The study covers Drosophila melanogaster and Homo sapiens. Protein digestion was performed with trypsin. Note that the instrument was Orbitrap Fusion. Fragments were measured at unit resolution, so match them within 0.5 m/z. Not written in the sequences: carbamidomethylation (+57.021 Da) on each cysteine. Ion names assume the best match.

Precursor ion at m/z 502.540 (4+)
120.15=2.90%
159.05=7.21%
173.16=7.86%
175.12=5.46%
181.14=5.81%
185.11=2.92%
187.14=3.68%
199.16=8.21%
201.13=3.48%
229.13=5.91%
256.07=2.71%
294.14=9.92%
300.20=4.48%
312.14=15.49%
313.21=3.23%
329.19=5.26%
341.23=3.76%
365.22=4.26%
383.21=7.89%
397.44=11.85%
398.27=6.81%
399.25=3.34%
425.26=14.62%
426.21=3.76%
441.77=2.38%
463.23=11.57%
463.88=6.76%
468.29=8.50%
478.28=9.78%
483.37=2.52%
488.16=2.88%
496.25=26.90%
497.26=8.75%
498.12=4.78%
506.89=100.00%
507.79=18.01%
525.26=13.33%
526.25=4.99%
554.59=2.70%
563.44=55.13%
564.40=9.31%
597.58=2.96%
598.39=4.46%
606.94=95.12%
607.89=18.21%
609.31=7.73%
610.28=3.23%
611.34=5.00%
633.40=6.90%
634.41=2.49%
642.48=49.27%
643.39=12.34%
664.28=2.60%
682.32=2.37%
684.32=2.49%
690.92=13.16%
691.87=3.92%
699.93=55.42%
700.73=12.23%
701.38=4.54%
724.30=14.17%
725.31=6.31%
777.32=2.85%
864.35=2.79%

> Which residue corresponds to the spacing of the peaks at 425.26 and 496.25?
gap=70.99; residue=alanine (A); residue mass=71.04

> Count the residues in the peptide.
19 amino acid residues.

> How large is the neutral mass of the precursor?
By the relation M = (m/z − 1.00728) × 4, M is 2006.131 Da.

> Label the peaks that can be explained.
506.89  y9^2
606.94  y11^2
699.93  y13^2
563.44  y10^2
642.48  y12^2
496.25  b5
312.14  b3
425.26  b4
724.30  b7
525.26  y5
690.92  y13-H2O^2
463.23  y8^2
294.14  b3-H2O
478.28  b5-H2O
497.26  b5 13C
468.29  a5
199.16  b2
609.31  b6
725.31  b7 13C
181.14  b2-H2O
175.12  y1
329.19  y3
526.25  y5 13C
426.21  b4 13C
610.28  b6 13C
441.77  b9^2

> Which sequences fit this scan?
  PTLIALDASLSMLRPVPGR | 0.99

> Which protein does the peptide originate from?
Integrator complex subunit 14 (IntS14, Q9VPY0, Drosophila melanogaster), residues 2 to 20.

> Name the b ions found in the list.
b2, b3, b4, b5, b6, b7 and b9.

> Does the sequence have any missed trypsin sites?
None.

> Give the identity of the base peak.
For m/z 506.89, the assignment is y9^2: the last 9 residues (SMLRPVPGR), charge 2+.